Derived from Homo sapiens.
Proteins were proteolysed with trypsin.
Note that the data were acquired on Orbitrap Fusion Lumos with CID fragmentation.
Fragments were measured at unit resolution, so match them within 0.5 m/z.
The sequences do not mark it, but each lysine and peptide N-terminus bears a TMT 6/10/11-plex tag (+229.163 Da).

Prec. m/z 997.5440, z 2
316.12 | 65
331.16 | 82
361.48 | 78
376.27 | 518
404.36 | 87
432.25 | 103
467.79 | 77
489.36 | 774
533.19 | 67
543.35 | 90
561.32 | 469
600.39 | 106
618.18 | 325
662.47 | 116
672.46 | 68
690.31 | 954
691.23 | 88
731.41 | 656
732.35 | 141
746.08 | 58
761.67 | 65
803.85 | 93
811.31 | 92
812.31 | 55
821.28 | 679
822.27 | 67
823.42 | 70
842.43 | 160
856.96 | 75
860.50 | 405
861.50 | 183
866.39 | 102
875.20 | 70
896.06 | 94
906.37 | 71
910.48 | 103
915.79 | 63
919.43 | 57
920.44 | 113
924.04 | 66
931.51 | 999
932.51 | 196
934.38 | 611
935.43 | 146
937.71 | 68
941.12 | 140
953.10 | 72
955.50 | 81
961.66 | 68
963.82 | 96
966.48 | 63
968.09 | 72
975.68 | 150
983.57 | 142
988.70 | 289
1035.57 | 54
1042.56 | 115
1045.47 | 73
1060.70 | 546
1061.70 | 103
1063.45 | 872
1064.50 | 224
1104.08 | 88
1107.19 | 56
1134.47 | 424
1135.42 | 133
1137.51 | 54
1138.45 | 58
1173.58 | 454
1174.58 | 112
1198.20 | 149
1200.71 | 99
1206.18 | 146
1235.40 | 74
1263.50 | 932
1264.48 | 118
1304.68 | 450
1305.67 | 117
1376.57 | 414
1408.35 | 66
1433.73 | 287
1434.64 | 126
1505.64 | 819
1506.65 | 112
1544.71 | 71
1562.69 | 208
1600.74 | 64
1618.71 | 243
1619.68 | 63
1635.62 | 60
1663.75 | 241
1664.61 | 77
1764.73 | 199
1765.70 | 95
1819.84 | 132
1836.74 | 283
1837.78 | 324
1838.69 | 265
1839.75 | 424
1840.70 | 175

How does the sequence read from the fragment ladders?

The precursor's neutral mass is 1993.073 Da, given m/z 997.5440 and charge 2+.

Reading the y ions from the C-terminus, with water plus a proton (19.018) as the start:
y1 376.27: +357.25 = K(+229.16)
y2 489.36: +113.09 = L/I
y3 618.18: +128.82 = E
y4 731.41: +113.23 = L/I
y5 860.50: +129.09 = E
y6 931.51: +71.01 = A
y7 1060.70: +129.19 = E
y8 1173.58: +112.88 = L/I
y9 1304.68: +131.10 = M
y10 1433.73: +129.05 = E
y11 1562.69: +128.96 = E
y12 1663.75: +101.06 = T
The last y ion falls 330.33 short of MH+, which corresponds to T with the terminal +229.16

Beginning at a proton (1.007), read the b ions from the N-terminus:
b1 331.16: +330.15 = T with the terminal +229.16
b2 432.25: +101.09 = T
b3 561.32: +129.07 = E
b4 690.31: +128.99 = E
b5 821.28: +130.97 = M
b6 934.38: +113.10 = L/I
b7 1063.45: +129.07 = E
b8 1134.47: +71.02 = A
b9 1263.50: +129.03 = E
b10 1376.57: +113.07 = L/I
b11 1505.64: +129.07 = E
b12 1618.71: +113.07 = L/I
What is left from the last b ion to MH+ less water: 357.36 = K(+229.16)

The sequence assigned to this spectrum is TTEEMLEAELELK, and its computed mass is 1993.070 Da. The mass differences alone cannot distinguish L from I.

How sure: 0.99
Annotated peaks:
m/z 376.27: y1
m/z 489.36: y2
m/z 618.18: y3
m/z 731.41: y4
m/z 860.50: y5
m/z 931.51: y6
m/z 1060.70: y7
m/z 1173.58: y8
m/z 1304.68: y9
m/z 1433.73: y10
m/z 1562.69: y11
m/z 1663.75: y12
m/z 331.16: b1
m/z 432.25: b2
m/z 561.32: b3
m/z 690.31: b4
m/z 821.28: b5
m/z 934.38: b6
m/z 1063.45: b7
m/z 1134.47: b8
m/z 1263.50: b9
m/z 1376.57: b10
m/z 1505.64: b11
m/z 1618.71: b12
m/z 600.39: y3-H2O
m/z 842.43: y5-H2O
m/z 1042.56: y7-H2O
m/z 1544.71: y11-H2O
m/z 823.42: y12-H2O 2+
m/z 543.35: b3-H2O
m/z 1045.47: b7-H2O
m/z 1600.74: b12-H2O
m/z 533.19: a3
m/z 906.37: a6
m/z 988.70: p-H2O 2+
m/z 691.23: b4 isotope
m/z 732.35: y4 isotope
m/z 822.27: b5 isotope
m/z 861.50: y5 isotope
m/z 932.51: y6 isotope
m/z 935.43: b6 isotope
m/z 1061.70: y7 isotope
m/z 1064.50: b7 isotope
m/z 1135.42: b8 isotope
m/z 1174.58: y8 isotope
m/z 1264.48: b9 isotope
m/z 1305.67: y9 isotope
m/z 1434.64: y10 isotope
m/z 1506.65: b11 isotope
m/z 1619.68: b12 isotope
m/z 1664.61: y12 isotope